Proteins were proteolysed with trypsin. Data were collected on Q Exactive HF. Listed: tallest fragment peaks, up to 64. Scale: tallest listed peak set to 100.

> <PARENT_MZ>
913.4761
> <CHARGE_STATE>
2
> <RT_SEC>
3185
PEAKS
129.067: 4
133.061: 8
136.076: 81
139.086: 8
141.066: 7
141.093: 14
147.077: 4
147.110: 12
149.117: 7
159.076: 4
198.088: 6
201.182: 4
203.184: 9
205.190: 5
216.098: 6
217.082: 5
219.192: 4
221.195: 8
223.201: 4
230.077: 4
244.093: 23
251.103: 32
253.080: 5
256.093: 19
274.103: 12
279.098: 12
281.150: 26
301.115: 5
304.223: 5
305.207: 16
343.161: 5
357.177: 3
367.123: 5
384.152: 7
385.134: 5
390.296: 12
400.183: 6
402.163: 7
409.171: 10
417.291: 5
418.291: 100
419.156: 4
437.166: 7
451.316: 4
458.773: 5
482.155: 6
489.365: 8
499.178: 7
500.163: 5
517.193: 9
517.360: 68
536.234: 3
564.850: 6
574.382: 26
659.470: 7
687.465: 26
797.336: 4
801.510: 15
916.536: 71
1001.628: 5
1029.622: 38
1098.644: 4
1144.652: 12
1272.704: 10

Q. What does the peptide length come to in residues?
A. The peptide has 14 residues.

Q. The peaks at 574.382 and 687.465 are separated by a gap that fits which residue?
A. The separation is 113.083, consistent with leucine or isoleucine (L/I) at residue mass 113.084.

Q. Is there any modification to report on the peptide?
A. Yes, as follows: an iTRAQ 8-plex tag on the N-terminus.

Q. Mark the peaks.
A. imm. Y at 136.076, internal DQ-CO at 216.098, internal SE at 217.082, internal ND at 230.077, internal DQ at 244.093, internal GSE-H2O at 256.093, internal GSE at 274.103, y2 at 281.150, internal DQG at 301.115, internal LND at 343.161, internal LDQ at 357.177, a1 at 390.296, internal GLND at 400.183, internal QGSE at 402.163, b1 at 418.291, internal GSEY at 437.166, a2 at 489.365, b2 at 517.360, y5-H2O at 536.234, b3 at 574.382, a4 at 659.470, b4 at 687.465, y7 at 797.336, b5 at 801.510, b6 at 916.536, a7 at 1001.628, b7 at 1029.622, b8 at 1144.652, b9 at 1272.704

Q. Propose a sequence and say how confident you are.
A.
1) [+304.2054]-LVGLNDLDQGSEYV, probability 99%

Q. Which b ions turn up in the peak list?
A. b1, b2, b3, b4, b5, b6, b7, b8 and b9.

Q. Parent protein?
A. alpha-amylase (C7M84_003333, A0A3R7PV51), residues 181 to 194; the same sequence is also encoded elsewhere (other genes: 2).

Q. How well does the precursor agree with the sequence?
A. The m/z calculates to 913.4779, so the error is -2.0 ppm.

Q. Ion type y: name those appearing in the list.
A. y2 and y7.